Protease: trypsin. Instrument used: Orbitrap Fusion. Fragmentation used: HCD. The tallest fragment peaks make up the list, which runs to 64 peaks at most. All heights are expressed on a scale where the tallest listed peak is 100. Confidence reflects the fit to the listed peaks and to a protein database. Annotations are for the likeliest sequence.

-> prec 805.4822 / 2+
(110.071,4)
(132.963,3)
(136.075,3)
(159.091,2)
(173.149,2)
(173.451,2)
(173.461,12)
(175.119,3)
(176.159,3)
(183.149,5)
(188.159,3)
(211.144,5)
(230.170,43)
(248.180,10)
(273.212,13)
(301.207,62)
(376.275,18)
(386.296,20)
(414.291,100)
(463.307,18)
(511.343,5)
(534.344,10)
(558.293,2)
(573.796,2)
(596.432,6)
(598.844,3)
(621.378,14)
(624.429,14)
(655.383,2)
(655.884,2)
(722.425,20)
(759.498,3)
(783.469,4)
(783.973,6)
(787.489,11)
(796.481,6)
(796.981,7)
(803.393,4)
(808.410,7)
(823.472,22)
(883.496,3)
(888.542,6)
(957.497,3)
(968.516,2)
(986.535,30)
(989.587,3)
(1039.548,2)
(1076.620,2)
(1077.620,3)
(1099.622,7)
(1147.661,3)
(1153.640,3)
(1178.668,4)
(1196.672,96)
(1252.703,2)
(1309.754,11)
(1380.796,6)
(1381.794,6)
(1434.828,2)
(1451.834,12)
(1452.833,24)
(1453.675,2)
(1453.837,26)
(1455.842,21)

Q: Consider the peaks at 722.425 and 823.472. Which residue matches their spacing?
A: The gap amounts to 101.047; the matching residue is threonine (T) at residue mass 101.048.

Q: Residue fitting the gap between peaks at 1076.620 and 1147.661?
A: The peaks are 71.041 apart, matching alanine (A) with residue mass 71.037.

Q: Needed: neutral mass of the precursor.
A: From (m/z − 1.00728) × 2 we get 1608.950 Da.

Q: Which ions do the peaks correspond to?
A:
376.275 → y1 +K(+229.16)
463.307 → y2 +S
534.344 → y3 +A
621.378 → y4 +S
722.425 → y5 +T
823.472 → y6 +T
986.535 → y7 +Y
1099.622 → y8 +I
1196.672 → y9 +P
598.844 → y9++
1309.754 → y10 +L
655.383 → y10++
301.207 → b1 +(+229.16)-A
414.291 → b2 +L
511.343 → b3 +P
624.429 → b4 +I
787.489 → b5 +Y
888.542 → b6 +T
989.587 → b7 +T
1076.620 → b8 +S
1147.661 → b9 +A
968.516 → y7-H2O
1178.668 → y9-H2O
273.212 → a1
386.296 → a2
596.432 → a4
759.498 → a5
796.481 → prec-H2O++
183.149 → int LP-CO
211.144 → int LP
136.075 → imm Y
230.170 → cleaved tag
655.884 → y10++ iso1
796.981 → prec-H2O++ iso1
1077.620 → b8 iso1

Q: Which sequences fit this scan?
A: {"(+229.16)-ALPIYTTSASK(+229.16)": "secure, 99%"}

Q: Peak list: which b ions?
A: b1, b2, b3, b4, b5, b6, b7, b8 and b9.